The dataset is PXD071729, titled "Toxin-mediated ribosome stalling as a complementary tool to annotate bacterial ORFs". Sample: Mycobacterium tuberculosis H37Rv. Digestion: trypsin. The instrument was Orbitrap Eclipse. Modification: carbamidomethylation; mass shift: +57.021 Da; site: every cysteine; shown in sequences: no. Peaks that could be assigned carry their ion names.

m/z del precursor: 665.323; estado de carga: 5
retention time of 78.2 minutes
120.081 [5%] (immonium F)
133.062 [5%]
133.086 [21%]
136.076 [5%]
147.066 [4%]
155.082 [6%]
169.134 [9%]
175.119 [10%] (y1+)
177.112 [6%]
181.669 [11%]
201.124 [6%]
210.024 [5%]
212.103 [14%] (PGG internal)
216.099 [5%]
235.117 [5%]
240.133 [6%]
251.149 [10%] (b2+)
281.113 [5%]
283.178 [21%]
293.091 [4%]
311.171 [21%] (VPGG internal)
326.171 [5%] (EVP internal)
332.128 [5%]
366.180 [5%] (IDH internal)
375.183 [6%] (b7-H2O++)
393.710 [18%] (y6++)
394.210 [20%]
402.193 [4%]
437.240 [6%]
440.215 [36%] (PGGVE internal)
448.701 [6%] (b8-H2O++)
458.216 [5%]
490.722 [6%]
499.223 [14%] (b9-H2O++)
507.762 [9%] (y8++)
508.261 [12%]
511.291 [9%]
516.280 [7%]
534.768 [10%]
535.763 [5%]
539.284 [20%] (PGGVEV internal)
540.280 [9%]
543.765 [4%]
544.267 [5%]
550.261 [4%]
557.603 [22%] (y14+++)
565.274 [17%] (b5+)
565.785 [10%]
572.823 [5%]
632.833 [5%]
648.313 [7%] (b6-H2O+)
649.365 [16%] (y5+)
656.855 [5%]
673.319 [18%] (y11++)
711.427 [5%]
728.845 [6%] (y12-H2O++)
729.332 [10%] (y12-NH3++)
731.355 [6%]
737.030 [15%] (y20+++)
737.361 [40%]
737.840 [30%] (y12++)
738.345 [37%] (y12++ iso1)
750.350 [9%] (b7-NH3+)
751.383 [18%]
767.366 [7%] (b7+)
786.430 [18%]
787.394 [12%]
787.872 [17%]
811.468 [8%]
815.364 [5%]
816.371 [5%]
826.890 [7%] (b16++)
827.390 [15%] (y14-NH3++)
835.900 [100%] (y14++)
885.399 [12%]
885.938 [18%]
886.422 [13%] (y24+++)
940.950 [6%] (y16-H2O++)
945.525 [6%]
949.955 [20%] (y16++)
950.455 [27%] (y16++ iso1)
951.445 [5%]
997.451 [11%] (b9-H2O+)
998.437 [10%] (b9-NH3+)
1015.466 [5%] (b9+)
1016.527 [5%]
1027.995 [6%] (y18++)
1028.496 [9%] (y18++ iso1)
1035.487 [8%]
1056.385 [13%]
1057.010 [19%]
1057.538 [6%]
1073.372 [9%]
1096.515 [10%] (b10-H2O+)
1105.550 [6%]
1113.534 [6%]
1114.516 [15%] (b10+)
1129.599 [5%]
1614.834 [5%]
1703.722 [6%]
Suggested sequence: LHEGQTTM[Oxidation]TVPGGVEVPVETDDIDHFGNRR
ID confidence: confident, 99%
Next best: none found
Modifications: oxidation on M8
Bonds covered: 15 of 29
Measured neutral mass: 3321.579 Da